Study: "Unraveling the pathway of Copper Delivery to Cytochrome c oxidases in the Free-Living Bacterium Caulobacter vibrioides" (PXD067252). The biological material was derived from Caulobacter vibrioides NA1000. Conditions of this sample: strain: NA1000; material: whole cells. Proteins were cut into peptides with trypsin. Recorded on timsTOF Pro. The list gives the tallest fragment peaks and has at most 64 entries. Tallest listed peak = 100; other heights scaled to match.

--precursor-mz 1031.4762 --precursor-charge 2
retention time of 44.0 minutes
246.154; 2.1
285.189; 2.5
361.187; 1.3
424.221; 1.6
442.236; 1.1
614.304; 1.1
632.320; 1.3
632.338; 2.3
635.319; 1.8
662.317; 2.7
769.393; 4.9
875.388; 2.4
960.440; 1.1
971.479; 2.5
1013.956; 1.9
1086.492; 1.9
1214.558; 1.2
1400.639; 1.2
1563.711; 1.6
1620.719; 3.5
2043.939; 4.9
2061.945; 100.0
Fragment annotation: 246.154: y2 | 361.187: y3 | 632.338: y6 | 769.393: y7 | 971.479: y9 | 1086.492: y10 | 1214.558: y11 | 1400.639: y12 | 1563.711: y13 | 1620.719: y14 | 875.388: y15^2 | 960.440: y17^2 | 442.236: b5 | 662.317: b7 | 424.221: b5-18 | 2061.945: precursor
First choice: AAGLEGYWQDAMHSLADAR
Confidence: 99%
Elemental formula: C89H132N26O29S
Theoretical neutral mass: 2060.9374 Da
Explained intensity: 91%
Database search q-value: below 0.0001
Taxon: Caulobacter vibrioides
Measured neutral mass: 2060.938 Da
Residues the ladder does not order: G3-L4, A11-M12, S14-A16, A18-R19